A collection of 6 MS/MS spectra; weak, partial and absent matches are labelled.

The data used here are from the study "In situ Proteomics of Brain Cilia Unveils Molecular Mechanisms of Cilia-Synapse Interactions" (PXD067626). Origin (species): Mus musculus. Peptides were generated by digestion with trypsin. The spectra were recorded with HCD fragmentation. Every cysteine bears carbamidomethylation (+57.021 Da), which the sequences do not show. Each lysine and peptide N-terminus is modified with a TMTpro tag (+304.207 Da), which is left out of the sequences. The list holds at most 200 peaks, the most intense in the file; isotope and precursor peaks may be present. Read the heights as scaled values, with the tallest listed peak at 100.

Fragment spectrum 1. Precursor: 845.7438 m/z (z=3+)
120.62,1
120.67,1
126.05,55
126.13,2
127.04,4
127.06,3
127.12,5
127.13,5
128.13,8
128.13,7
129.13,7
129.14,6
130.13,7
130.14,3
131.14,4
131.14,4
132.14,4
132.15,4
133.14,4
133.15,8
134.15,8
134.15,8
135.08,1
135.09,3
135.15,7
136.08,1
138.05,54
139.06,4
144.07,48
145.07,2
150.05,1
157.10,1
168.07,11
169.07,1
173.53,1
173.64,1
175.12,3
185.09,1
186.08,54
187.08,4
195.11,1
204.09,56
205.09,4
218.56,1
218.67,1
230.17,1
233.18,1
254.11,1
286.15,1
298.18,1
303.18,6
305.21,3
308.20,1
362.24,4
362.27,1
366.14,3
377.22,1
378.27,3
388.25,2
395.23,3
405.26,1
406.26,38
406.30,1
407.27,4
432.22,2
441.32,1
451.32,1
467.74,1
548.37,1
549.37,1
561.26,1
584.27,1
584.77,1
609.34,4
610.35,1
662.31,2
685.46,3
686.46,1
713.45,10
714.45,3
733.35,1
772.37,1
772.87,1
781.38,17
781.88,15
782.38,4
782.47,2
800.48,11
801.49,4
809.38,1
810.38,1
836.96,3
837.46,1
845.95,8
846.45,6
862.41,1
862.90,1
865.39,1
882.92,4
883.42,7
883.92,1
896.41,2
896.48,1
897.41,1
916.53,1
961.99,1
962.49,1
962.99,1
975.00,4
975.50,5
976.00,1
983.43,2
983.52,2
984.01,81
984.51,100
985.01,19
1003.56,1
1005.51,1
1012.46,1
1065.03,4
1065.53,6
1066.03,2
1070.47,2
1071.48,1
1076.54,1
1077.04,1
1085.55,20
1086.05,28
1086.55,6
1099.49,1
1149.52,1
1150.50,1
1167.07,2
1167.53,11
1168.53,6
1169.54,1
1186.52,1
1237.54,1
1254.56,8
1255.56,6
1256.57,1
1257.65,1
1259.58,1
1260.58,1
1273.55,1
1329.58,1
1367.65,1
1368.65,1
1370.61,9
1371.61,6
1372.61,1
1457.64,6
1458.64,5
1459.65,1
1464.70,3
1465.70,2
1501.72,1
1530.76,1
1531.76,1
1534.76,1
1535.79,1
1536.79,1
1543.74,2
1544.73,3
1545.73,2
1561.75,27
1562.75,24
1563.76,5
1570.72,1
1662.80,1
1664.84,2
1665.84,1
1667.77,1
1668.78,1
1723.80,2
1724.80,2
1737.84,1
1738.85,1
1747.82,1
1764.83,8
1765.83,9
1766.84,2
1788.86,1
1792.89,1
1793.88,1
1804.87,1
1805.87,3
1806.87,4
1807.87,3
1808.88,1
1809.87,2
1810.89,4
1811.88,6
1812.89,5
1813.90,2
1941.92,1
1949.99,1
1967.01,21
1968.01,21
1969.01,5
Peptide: TPPLSPSSSFTEEQR with O-linked sugar of composition HexNAc2Hex1 (+568.212 Da); the site is not settled (good)
Explained peaks: 175.12 y1, 303.18 y2, 432.22 y3, 561.26 y4, 662.31 y5, 809.38 y6, 896.41 y7, 1070.47 y9, 1167.53 y10, 584.27 y10 2+, 1254.56 y11, 1367.65 y12, 1464.70 y13, 1561.75 y14, 781.38 y14 2+, 406.26 b1, 713.45 b4, 800.48 b5, 1535.79 b12, 1664.84 b13, 1792.89 b14, 1149.52 y10-H2O, 1150.50 y10-NH3, 1237.54 y11-NH3, 1543.74 y14-H2O, 1544.73 y14-NH3, 772.37 y14-H2O 2+, 782.47 b5-H2O, 378.27 a1, 685.46 a4, 138.05 HexNAc fragment, 144.07 HexNAc fragment, 168.07 HexNAc-2H2O, 186.08 HexNAc-H2O, 204.09 HexNAc, 366.14 HexHexNAc, 984.01 Y0 2+, 1085.55 Y1 2+, 1967.01 Y0, 157.10 internal SP-CO, 185.09 internal SP, 195.11 internal PP, 298.18 internal PLS, 308.20 internal PPL, 395.23 internal PPLS, 305.21 cleaved tag, 126.13 reporter ion, 127.12 reporter ion, 127.13 reporter ion, 128.13 reporter ion, 128.13 reporter ion, 129.13 reporter ion, 129.14 reporter ion, 130.13 reporter ion, 130.14 reporter ion, 131.14 reporter ion, 131.14 reporter ion, 132.14 reporter ion, 132.15 reporter ion, 133.14 reporter ion, 133.15 reporter ion, 134.15 reporter ion, 134.15 reporter ion, 135.15 reporter ion, 139.06 HexNAc fragment iso1, 145.07 HexNAc fragment iso1, 169.07 HexNAc-2H2O iso1, 187.08 HexNAc-H2O iso1, 205.09 HexNAc iso1, 407.27 b1 iso1, 584.77 y10 2+ iso1, 686.46 a4 iso1, 714.45 b4 iso1, 772.87 y14-H2O 2+ iso1, 781.88 y14 2+ iso1, 782.38 y14 2+ iso2, 801.49 b5 iso1, 810.38 y6 iso1, 897.41 y7 iso1, 984.51 Y0 2+ iso1, 985.01 Y0 2+ iso2, 1071.48 y9 iso1, 1086.05 Y1 2+ iso1, 1086.55 Y1 2+ iso2, 1168.53 y10 iso1, 1169.54 y10 iso2, 1255.56 y11 iso1, 1256.57 y11 iso2, 1368.65 y12 iso1, 1465.70 y13 iso1, 1536.79 b12 iso1, 1545.73 y14-NH3 iso1, 1562.75 y14 iso1, 1563.76 y14 iso2, 1665.84 b13 iso1, 1793.88 b14 iso1, 1968.01 Y0 iso1, 1969.01 Y0 iso2

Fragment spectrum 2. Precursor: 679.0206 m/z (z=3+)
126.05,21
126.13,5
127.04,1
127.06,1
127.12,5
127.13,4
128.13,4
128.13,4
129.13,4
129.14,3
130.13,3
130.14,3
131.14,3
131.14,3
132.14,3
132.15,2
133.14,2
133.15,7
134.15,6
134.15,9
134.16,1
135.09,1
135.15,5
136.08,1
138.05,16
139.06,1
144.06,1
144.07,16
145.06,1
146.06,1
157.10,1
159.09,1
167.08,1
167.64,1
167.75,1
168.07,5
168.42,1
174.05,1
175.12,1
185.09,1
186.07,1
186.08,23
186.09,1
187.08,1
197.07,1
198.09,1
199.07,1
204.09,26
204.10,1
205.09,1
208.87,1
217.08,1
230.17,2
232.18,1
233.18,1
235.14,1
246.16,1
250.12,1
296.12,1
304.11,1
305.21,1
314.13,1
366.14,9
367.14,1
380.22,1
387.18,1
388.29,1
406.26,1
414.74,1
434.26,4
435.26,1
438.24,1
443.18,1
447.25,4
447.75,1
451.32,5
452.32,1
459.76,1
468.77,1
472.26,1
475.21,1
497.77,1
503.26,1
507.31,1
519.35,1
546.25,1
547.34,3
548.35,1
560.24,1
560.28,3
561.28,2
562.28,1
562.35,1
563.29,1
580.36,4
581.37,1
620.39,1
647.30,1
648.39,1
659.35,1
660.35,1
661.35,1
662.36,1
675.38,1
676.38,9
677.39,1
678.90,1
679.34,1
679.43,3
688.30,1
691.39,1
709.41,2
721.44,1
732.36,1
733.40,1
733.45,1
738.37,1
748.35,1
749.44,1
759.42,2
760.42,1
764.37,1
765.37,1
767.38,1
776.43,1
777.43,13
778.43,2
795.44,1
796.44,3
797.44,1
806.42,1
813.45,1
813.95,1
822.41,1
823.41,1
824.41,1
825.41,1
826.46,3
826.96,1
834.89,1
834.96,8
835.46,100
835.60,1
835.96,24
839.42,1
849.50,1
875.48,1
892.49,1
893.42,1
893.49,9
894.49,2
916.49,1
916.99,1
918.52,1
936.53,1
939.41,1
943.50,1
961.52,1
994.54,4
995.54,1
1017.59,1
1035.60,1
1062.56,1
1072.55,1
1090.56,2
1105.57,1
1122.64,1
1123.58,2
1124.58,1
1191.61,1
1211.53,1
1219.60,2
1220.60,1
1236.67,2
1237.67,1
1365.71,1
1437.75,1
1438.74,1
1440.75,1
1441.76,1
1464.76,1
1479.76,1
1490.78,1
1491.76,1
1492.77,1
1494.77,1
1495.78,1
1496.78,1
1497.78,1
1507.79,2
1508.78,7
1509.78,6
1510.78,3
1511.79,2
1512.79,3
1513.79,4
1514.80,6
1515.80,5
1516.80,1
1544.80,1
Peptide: ELETPSEEK with O-linked sugar of composition HexNAc1Hex1 (+365.132 Da); the site is not settled (good)
Explained peaks: 451.32 y1, 580.36 y2, 709.41 y3, 796.44 y4, 893.49 y5, 447.25 y5 2+, 994.54 y6, 1123.58 y7, 1236.67 y8, 434.26 b1, 547.34 b2, 676.38 b3, 777.43 b4, 1090.56 b7, 1219.60 b8, 562.35 y2-H2O, 691.39 y3-H2O, 759.42 b4-H2O, 749.44 a4, 1062.56 a7, 1191.61 a8, 138.05 HexNAc fragment, 144.07 HexNAc fragment, 168.07 HexNAc-2H2O, 186.08 HexNAc-H2O, 204.09 HexNAc, 366.14 HexHexNAc, 835.46 Y0 2+, 157.10 internal PS-CO, 167.08 internal PS-H2O, 185.09 internal PS, 199.07 internal SE-H2O, 217.08 internal SE, 296.12 internal PSE-H2O, 314.13 internal PSE, 443.18 internal PSEE, 305.21 cleaved tag, 126.13 reporter ion, 127.12 reporter ion, 127.13 reporter ion, 128.13 reporter ion, 128.13 reporter ion, 129.13 reporter ion, 129.14 reporter ion, 130.13 reporter ion, 130.14 reporter ion, 131.14 reporter ion, 131.14 reporter ion, 132.14 reporter ion, 132.15 reporter ion, 133.14 reporter ion, 133.15 reporter ion, 134.15 reporter ion, 134.15 reporter ion, 134.16 reporter ion, 135.15 reporter ion, 139.06 HexNAc fragment iso1, 187.08 HexNAc-H2O iso1, 205.09 HexNAc iso1, 367.14 HexHexNAc iso1, 435.26 b1 iso1, 447.75 y5 2+ iso1, 452.32 y1 iso1, 548.35 b2 iso1, 581.37 y2 iso1, 677.39 b3 iso1, 760.42 b4-H2O iso1, 778.43 b4 iso1, 797.44 y4 iso1, 835.96 Y0 2+ iso1, 894.49 y5 iso1, 995.54 y6 iso1, 1124.58 y7 iso1, 1220.60 b8 iso1, 1237.67 y8 iso1

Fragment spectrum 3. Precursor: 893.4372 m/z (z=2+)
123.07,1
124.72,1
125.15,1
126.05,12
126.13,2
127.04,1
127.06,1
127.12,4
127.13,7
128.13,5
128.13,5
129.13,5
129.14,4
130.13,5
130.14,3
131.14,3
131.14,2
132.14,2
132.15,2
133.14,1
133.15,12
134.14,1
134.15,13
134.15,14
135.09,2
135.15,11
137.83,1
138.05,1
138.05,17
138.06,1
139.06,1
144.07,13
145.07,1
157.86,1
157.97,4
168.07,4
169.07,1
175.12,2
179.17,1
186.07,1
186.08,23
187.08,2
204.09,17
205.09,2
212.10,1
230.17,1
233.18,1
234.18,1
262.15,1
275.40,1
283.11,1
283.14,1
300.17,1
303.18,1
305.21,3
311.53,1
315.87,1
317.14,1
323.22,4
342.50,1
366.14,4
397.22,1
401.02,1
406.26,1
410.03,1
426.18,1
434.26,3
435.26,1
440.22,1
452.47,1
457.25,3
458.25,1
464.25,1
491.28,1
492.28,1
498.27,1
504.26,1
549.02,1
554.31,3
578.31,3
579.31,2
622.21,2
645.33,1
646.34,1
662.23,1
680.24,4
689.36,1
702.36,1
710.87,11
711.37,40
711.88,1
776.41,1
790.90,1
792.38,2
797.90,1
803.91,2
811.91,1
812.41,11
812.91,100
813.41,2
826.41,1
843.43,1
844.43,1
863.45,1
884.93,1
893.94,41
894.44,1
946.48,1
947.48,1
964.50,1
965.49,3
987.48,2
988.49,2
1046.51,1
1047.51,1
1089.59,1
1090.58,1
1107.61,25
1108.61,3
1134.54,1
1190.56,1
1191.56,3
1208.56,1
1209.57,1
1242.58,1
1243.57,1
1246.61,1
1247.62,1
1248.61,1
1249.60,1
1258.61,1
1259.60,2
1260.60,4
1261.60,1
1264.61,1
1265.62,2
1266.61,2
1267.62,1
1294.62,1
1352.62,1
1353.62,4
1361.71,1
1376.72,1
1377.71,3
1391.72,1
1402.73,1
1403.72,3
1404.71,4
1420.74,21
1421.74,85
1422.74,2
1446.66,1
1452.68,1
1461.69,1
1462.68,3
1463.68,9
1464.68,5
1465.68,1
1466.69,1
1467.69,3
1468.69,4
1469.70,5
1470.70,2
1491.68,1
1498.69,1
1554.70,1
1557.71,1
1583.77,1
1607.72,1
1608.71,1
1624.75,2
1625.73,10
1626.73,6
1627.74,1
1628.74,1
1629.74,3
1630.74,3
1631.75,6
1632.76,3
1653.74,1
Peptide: no confident match

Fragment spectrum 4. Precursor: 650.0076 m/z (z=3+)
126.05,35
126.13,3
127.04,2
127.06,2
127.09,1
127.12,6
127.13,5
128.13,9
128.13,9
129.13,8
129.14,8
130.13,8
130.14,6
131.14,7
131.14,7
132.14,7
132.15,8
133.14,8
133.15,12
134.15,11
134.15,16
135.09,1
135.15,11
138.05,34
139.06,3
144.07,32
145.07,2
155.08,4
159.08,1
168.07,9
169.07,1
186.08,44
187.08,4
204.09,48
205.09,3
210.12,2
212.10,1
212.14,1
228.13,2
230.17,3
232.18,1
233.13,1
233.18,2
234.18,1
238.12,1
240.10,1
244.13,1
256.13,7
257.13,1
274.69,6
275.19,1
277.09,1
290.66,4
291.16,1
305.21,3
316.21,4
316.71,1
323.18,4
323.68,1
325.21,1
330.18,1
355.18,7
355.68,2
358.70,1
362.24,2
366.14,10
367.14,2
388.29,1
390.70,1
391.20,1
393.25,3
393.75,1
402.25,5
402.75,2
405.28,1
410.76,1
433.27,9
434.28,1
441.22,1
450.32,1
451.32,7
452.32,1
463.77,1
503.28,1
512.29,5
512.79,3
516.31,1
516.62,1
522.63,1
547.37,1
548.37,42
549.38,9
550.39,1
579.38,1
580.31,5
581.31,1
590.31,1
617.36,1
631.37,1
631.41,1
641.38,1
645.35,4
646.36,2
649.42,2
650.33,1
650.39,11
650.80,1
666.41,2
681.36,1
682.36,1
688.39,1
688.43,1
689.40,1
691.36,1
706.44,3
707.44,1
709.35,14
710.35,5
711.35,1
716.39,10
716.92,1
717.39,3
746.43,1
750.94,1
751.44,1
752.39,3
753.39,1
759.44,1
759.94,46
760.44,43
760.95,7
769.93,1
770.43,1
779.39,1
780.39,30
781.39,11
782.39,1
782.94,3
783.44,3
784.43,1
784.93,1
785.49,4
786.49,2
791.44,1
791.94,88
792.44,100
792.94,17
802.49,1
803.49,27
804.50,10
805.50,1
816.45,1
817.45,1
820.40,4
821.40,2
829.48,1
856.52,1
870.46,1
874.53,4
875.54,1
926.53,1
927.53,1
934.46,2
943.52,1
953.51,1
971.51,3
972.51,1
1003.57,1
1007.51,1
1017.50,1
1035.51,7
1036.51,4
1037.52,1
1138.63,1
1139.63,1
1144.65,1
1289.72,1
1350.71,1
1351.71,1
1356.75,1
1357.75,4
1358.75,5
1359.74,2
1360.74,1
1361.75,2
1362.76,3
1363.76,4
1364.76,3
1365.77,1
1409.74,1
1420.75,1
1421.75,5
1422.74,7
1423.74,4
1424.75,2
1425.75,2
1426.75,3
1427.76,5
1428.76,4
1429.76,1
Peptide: GAM[+15.9949]EAPGT[+365.1322]PK (good)
From protein: Proline-rich transmembrane protein 3 (Prrt3, Q6PE13)
Protein positions: 346-355
Explained peaks: 451.32 y1, 548.37 y2, 274.69 y2 2+, 706.44 y4, 803.49 y5, 402.25 y5 2+, 874.53 y6, 362.24 b1, 433.27 b2, 580.31 b3, 709.35 b4, 780.39 b5, 934.46 b7, 1035.51 b8, 631.41 y3-H2O, 316.21 y3-H2O 2+, 688.43 y4-H2O, 785.49 y5-H2O, 393.25 y5-H2O 2+, 516.31 b3-CH4SO, 645.35 b4-CH4SO, 716.39 b5-CH4SO, 870.46 b7-CH4SO, 971.51 b8-CH4SO, 405.28 a2, 681.36 a4, 752.39 a5, 1007.51 a8, 138.05 HexNAc fragment, 144.07 HexNAc fragment, 168.07 HexNAc-2H2O, 186.08 HexNAc-H2O, 204.09 HexNAc, 366.14 HexHexNAc, 791.94 Y0 2+, 127.09 internal PG-CO, 155.08 internal PG, 159.08 internal GT, 238.12 internal PGT-H2O, 256.13 internal PGT, 277.09 internal M[+15.9949]E, 305.21 cleaved tag, 126.13 reporter ion, 127.12 reporter ion, 127.13 reporter ion, 128.13 reporter ion, 128.13 reporter ion, 129.13 reporter ion, 129.14 reporter ion, 130.13 reporter ion, 130.14 reporter ion, 131.14 reporter ion, 131.14 reporter ion, 132.14 reporter ion, 132.15 reporter ion, 133.14 reporter ion, 133.15 reporter ion, 134.15 reporter ion, 134.15 reporter ion, 135.15 reporter ion, 139.06 HexNAc fragment iso1, 145.07 HexNAc fragment iso1, 169.07 HexNAc-2H2O iso1, 187.08 HexNAc-H2O iso1, 205.09 HexNAc iso1, 257.13 internal PGT iso1, 275.19 y2 2+ iso1, 316.71 y3-H2O 2+ iso1, 367.14 HexHexNAc iso1, 393.75 y5-H2O 2+ iso1, 402.75 y5 2+ iso1, 434.28 b2 iso1, 452.32 y1 iso1, 549.38 y2 iso1, 581.31 b3 iso1, 646.36 b4-CH4SO iso1, 682.36 a4 iso1, 707.44 y4 iso1, 710.35 b4 iso1, 711.35 b4 iso2, 753.39 a5 iso1, 781.39 b5 iso1, 782.39 b5 iso2, 786.49 y5-H2O iso1, 792.44 Y0 2+ iso1, 792.94 Y0 2+ iso2, 804.50 y5 iso1, 805.50 y5 iso2, 875.54 y6 iso1, 972.51 b8-CH4SO iso1, 1036.51 b8 iso1, 1037.52 b8 iso2

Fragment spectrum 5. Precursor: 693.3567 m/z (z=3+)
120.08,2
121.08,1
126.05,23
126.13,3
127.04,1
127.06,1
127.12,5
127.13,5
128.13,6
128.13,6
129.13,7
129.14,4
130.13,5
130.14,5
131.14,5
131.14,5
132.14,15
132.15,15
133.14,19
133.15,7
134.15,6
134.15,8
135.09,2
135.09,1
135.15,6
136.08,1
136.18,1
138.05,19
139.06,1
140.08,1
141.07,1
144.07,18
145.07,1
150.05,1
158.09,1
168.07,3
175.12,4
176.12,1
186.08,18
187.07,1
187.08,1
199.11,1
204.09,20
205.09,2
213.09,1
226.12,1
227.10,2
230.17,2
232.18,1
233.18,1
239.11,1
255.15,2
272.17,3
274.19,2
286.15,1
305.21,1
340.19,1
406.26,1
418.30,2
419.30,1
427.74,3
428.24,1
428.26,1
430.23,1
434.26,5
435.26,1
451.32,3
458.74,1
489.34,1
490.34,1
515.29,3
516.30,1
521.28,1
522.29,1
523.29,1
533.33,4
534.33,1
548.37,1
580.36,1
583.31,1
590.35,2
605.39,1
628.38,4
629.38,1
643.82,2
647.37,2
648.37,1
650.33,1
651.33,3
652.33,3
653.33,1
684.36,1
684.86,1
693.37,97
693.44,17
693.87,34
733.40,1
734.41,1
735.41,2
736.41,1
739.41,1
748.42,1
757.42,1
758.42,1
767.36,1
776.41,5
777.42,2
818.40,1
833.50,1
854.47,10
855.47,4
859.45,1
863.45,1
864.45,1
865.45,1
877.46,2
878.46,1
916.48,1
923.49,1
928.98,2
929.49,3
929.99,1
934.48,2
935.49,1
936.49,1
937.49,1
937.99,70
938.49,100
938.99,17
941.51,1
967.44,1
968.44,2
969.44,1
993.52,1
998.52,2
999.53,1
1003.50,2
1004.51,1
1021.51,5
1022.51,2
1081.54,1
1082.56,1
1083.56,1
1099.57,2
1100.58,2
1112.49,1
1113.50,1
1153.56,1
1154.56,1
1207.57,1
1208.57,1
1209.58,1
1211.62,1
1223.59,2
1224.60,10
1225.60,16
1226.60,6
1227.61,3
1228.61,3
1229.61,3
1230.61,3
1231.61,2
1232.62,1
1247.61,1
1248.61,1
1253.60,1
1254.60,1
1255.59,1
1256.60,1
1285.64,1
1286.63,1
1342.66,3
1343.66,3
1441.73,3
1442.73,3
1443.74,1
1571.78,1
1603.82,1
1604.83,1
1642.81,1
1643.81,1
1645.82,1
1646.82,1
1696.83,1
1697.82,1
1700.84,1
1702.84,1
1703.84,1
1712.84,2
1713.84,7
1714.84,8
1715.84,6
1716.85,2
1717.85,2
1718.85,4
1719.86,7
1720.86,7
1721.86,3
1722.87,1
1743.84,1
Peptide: EVGGETGSPELSGVPR plus O-linked sugar of composition HexNAc1 (+203.079 Da), site not determined (good)
Explained peaks: 175.12 y1, 272.17 y2, 428.26 y4, 515.29 y5, 628.38 y6, 757.42 y7, 854.47 y8, 427.74 y8 2+, 998.52 y10, 1099.57 y11, 1228.61 y12, 1342.66 y14, 1441.73 y15, 434.26 b1, 533.33 b2, 590.35 b3, 647.37 b4, 776.41 b5, 877.46 b6, 934.48 b7, 1021.51 b8, 1247.61 b10, 1603.82 b14, 255.15 y2-NH3, 1003.50 b8-H2O, 748.42 a5, 993.52 a8, 138.05 HexNAc fragment, 144.07 HexNAc fragment, 168.07 HexNAc-2H2O, 186.08 HexNAc-H2O, 204.09 HexNAc, 937.99 Y0 2+, 187.07 internal GE, 199.11 internal PE-CO, 227.10 internal PE, 340.19 internal PEL, 583.31 internal PELSGV, 305.21 cleaved tag, 126.13 reporter ion, 127.12 reporter ion, 127.13 reporter ion, 128.13 reporter ion, 128.13 reporter ion, 129.13 reporter ion, 129.14 reporter ion, 130.13 reporter ion, 130.14 reporter ion, 131.14 reporter ion, 131.14 reporter ion, 132.14 reporter ion, 132.15 reporter ion, 133.14 reporter ion, 133.15 reporter ion, 134.15 reporter ion, 134.15 reporter ion, 135.15 reporter ion, 139.06 HexNAc fragment iso1, 145.07 HexNAc fragment iso1, 176.12 y1 iso1, 187.08 HexNAc-H2O iso1, 205.09 HexNAc iso1, 428.24 y8 2+ iso1, 435.26 b1 iso1, 516.30 y5 iso1, 534.33 b2 iso1, 629.38 y6 iso1, 648.37 b4 iso1, 758.42 y7 iso1, 777.42 b5 iso1, 855.47 y8 iso1, 878.46 b6 iso1, 935.49 b7 iso1, 936.49 b7 iso2, 938.49 Y0 2+ iso1, 938.99 Y0 2+ iso2, 999.53 y10 iso1, 1004.51 b8-H2O iso1, 1022.51 b8 iso1, 1100.58 y11 iso1, 1229.61 y12 iso1, 1230.61 y12 iso2, 1231.61 y12 iso3, 1248.61 b10 iso1, 1343.66 y14 iso1, 1442.73 y15 iso1, 1443.74 y15 iso2, 1604.83 b14 iso1

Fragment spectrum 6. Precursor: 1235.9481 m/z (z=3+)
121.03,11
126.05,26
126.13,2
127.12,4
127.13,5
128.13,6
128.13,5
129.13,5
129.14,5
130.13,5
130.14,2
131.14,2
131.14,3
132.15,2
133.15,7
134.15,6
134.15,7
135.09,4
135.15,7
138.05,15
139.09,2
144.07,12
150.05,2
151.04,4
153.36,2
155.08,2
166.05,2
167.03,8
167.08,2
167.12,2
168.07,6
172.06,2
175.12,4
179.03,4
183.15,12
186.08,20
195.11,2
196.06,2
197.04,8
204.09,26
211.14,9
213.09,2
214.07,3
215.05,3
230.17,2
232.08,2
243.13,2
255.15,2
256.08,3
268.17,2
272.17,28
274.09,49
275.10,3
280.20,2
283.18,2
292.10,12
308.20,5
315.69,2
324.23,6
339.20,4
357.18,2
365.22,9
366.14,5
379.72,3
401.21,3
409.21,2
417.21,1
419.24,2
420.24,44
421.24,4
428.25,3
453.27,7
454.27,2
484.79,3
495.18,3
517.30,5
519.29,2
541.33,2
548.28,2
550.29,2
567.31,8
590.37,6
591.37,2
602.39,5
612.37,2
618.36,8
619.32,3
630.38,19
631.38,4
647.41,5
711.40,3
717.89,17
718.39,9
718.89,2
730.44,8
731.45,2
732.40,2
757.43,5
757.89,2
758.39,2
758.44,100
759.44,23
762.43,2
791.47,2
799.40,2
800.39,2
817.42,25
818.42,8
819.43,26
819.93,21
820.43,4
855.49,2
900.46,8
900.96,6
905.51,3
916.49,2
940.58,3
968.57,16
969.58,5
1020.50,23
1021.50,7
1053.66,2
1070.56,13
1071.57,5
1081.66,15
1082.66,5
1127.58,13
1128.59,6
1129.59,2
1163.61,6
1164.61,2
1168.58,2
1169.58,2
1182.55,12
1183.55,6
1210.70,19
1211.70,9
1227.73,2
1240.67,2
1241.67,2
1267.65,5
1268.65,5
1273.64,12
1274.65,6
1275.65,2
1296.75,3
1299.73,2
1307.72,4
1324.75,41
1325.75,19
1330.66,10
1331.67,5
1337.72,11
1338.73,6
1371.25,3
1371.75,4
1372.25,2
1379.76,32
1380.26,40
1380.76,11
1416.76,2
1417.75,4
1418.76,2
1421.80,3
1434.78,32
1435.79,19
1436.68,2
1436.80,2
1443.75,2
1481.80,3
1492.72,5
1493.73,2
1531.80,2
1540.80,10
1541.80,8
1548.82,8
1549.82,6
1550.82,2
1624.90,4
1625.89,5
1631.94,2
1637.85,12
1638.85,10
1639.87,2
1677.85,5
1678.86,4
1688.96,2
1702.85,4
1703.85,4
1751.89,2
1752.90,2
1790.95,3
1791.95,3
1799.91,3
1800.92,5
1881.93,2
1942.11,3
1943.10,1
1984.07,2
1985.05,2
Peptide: DPLQPLLENPPLGPGVPT[+947.3230]AFEPR (good)
From protein: Neurexin-2 (Nrxn2, E9Q7X7)
Protein positions: 1567-1589
Explained peaks: 175.12 y1, 272.17 y2, 401.21 y3, 619.32 y5, 817.42 y7, 1070.56 y10, 1127.58 y11, 1337.72 y13, 1434.78 y14, 717.89 y14 2+, 1548.82 y15, 1677.85 y16, 1790.95 y17, 420.24 b1, 517.30 b2, 630.38 b3, 758.44 b4, 855.49 b5, 968.57 b6, 1081.66 b7, 1210.70 b8, 1324.75 b9, 1421.80 b10, 1631.94 b12, 1942.11 b16, 255.15 y2-NH3, 1416.76 y14-H2O, 1417.75 y14-NH3, 1307.72 b9-NH3, 602.39 a3, 730.44 a4, 940.58 a6, 1053.66 a7, 1296.75 a9, 138.05 HexNAc fragment, 144.07 HexNAc fragment, 168.07 HexNAc-2H2O, 186.08 HexNAc-H2O, 204.09 HexNAc, 274.09 NeuAc-H2O, 292.10 NeuAc, 366.14 HexHexNAc, 1379.76 Y0 2+, 155.08 internal GP, 167.12 internal PP-CO, 183.15 internal PL-CO, 195.11 internal PP, 211.14 internal PL, 243.13 internal LE, 268.17 internal PLG, 308.20 internal PPL, 324.23 internal PLL, 339.20 internal PLQ, 357.18 internal LEN, 365.22 internal PPLG, 417.21 internal PTAF, 453.27 internal PLLE, 519.29 internal PPLGPG, 567.31 internal PLLEN, 126.13 reporter ion, 127.12 reporter ion, 127.13 reporter ion, 128.13 reporter ion, 128.13 reporter ion, 129.13 reporter ion, 129.14 reporter ion, 130.13 reporter ion, 130.14 reporter ion, 131.14 reporter ion, 131.14 reporter ion, 132.15 reporter ion, 133.15 reporter ion, 134.15 reporter ion, 134.15 reporter ion, 135.15 reporter ion, 275.10 NeuAc-H2O iso1, 421.24 b1 iso1, 454.27 internal PLLE iso1, 631.38 b3 iso1, 718.39 y14 2+ iso1, 718.89 y14 2+ iso2, 731.45 a4 iso1, 759.44 b4 iso1, 818.42 y7 iso1, 969.58 b6 iso1, 1071.57 y10 iso1, 1082.66 b7 iso1, 1128.59 y11 iso1, 1129.59 y11 iso2, 1211.70 b8 iso1, 1325.75 b9 iso1, 1338.73 y13 iso1, 1380.26 Y0 2+ iso1, 1380.76 Y0 2+ iso2, 1418.76 y14-NH3 iso1, 1549.82 y15 iso1, 1550.82 y15 iso2, 1678.86 y16 iso1, 1791.95 y17 iso1, 1943.10 b16 iso1